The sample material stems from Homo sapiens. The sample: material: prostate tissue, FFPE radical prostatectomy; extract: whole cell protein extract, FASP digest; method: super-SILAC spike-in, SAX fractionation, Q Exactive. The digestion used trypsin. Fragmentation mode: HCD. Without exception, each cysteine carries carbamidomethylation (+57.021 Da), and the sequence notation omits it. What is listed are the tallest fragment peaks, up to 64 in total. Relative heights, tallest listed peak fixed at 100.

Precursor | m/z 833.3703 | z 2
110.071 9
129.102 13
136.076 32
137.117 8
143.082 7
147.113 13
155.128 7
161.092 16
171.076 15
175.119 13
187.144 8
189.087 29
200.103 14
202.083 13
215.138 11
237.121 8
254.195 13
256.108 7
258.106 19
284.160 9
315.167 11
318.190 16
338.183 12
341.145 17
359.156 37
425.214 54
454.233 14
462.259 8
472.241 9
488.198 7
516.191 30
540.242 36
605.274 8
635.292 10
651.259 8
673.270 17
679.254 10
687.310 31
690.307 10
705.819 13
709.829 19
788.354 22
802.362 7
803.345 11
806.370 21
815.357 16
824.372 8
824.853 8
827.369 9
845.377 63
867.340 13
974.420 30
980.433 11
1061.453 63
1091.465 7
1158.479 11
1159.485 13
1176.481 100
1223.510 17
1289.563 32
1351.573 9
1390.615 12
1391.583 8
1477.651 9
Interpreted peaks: 136.076: Imm-Y; 161.092: a2; 171.076: b2-18; 175.119: y1; 187.144: internal TL-28; 189.087: b2; 215.138: internal TL; 258.106: b3-18; 338.183: y2; 359.156: b4-18; 425.214: y3; 472.241: b5-18; 540.242: y4; 605.274: b6; 687.310: y5; 788.354: y6; 803.345: b8-18; 824.853: precursor-17(2+); 827.369: y7-18; 845.377: y7; 974.420: y8; 1061.453: y9; 1158.479: y10-18; 1159.485: y10-18 13C; 1176.481: y10; 1223.510: b12-18; 1289.563: y11; 1390.615: y12; 1477.651: y13
Rank 1: TSSTLDSEGTFN(deam)SYR (99%)
Modifications: deamidation on N12
Calculated monoisotopic mass: 1664.7166 Da
Bonds covered: 13 of 14
From protein: TBC1 domain family member 5 (TBC1D5, Q92609)
Observed mass: 1664.726 Da
Residues whose order the peaks leave open: T1-S2